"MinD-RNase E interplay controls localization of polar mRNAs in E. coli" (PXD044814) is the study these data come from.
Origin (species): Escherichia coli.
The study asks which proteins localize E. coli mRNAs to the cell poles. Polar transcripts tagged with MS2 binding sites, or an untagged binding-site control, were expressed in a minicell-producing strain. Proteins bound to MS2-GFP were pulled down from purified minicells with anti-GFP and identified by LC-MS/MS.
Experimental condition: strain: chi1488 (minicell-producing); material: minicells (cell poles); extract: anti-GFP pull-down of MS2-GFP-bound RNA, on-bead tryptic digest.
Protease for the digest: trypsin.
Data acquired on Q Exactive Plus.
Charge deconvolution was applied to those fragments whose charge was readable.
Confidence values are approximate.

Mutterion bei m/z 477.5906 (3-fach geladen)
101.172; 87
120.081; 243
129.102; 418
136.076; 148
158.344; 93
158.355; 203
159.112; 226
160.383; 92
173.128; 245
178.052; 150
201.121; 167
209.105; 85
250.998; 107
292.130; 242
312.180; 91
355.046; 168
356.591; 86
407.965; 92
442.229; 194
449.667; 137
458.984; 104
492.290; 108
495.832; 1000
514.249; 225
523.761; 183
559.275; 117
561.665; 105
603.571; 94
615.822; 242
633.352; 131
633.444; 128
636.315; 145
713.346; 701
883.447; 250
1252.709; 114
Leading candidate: LSIAYGIAQAMHR [99%]
Mods: none; Precursor error: -0.0 ppm; Intensity explained: 37%; Bond coverage: 7 of 12; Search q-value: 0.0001; From protein: Enoyl-[acyl-carrier-protein] reductase [NADH] FabI (fabI, P0AEK5); Species: Escherichia coli; Measured neutral mass: 1429.750 Da; Order not shown by the fragments: L1-S2, G6-I7, A8-Q9, A10-M11, H12-R13
Explained peaks:
  136.076 Imm-Y
  173.128 a2+
  201.121 b2+
  312.180 y2+
  442.229 y8++
  514.249 y4+
  523.761 y9++
  559.275 y10++
  615.822 y11++
  713.346 y6+
  883.447 y8+